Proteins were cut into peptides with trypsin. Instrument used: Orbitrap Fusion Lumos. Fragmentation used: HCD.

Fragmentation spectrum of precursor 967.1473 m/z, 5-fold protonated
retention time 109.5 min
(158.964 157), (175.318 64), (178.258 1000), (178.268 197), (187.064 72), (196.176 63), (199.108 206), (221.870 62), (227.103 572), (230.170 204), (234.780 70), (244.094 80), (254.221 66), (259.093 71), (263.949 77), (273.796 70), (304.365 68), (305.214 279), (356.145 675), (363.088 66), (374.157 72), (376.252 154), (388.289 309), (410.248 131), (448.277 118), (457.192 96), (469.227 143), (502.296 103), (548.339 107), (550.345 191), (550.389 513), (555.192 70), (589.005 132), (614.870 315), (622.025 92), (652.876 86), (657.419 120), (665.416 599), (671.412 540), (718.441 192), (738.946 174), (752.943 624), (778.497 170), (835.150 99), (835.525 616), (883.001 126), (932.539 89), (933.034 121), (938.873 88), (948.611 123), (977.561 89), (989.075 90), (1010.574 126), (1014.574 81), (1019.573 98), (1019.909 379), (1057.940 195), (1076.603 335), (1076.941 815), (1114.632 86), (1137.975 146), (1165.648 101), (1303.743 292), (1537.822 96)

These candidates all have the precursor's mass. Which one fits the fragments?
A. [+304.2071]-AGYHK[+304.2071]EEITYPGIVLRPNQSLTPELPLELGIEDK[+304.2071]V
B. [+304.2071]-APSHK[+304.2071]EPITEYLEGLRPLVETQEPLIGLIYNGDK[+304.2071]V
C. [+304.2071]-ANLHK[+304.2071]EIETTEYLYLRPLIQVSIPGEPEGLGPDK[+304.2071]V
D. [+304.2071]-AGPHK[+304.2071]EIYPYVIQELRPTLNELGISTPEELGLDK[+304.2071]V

D, which is [+304.2071]-AGPHK[+304.2071]EIYPYVIQELRPTLNELGISTPEELGLDK[+304.2071]V. Matched ions (b and y): 3 for A, 3 for B, 6 for C and 22 for D.

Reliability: 99%
Fragment ions:
  1076.941 b23^3 M+1
  356.145 internal PEE
  752.943 b8^2
  835.525 y5
  665.416 y3
  227.103 internal PE
  671.412 b7^2
  550.389 y2
  1019.909 b21^3
  1076.603 b23^3
  614.870 b6^2
  1303.743 y9
  305.214 whole tag
  199.108 internal PT
  718.441 internal GLDK[+304.2071]
  550.345 b5^2
  778.497 y4
  376.252 b1
  469.227 internal PEEL
  589.005 b10^3
  410.248 b6^3
  883.001 b10^2
  948.611 y6
  933.034 b11^2 M+1
  548.339 internal DK[+304.2071]
  502.296 b8^3
  1165.648 b15-17^2
  835.150 b16^3
  457.192 internal TPEE
  622.025 b11^3
  989.075 b12^2
  932.539 b11^2
  938.873 b19^3
  244.094 internal NE
  259.093 internal EE